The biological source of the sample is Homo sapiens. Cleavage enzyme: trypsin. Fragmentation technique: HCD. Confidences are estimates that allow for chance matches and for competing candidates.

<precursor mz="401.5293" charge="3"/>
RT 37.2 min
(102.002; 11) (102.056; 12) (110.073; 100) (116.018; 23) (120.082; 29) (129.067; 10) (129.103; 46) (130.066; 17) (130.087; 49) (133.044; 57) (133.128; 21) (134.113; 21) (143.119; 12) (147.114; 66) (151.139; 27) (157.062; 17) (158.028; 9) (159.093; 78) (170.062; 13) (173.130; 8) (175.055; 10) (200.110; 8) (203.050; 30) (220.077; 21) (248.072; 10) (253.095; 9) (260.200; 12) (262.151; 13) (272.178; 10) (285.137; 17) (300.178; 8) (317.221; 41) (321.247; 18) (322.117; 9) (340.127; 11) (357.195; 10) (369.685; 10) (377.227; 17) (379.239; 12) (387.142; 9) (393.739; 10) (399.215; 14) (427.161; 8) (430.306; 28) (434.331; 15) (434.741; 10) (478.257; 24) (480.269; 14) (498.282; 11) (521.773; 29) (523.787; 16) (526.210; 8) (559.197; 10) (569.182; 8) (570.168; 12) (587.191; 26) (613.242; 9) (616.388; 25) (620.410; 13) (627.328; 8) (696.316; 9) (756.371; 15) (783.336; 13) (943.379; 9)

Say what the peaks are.
147.114 [y(1)], 260.200 [y(2)], 317.221 [y(3)], 430.306 [y(4)], 616.388 [y(5)], 377.227 [y(6)^2], 434.741 [y(7)^2], 478.257 [y(8)^2], 521.773 [y(9)^2], 248.072 [b(2)], 587.191 [b(5)], 387.142 [b(6)^2], 943.379 [b(8)], 129.103 [y(1)-H2O], 130.087 [y(1)-NH3], 569.182 [b(5)-H2O], 133.044 [a(1)], 220.077 [a(2)], 559.197 [a(5)], 253.095 [internal-DH], 322.117 [internal-SDH-H2O], 340.127 [internal-SDH], 357.195 [internal-WIG], 427.161 [internal-SSDH], 526.210 [internal-SDHW], 110.073 [imm(H)], 159.093 [imm(W)]

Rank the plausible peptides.
C[+57.0215]SSDHWIGLK
Estimated probability: 99%
Other possibilities: -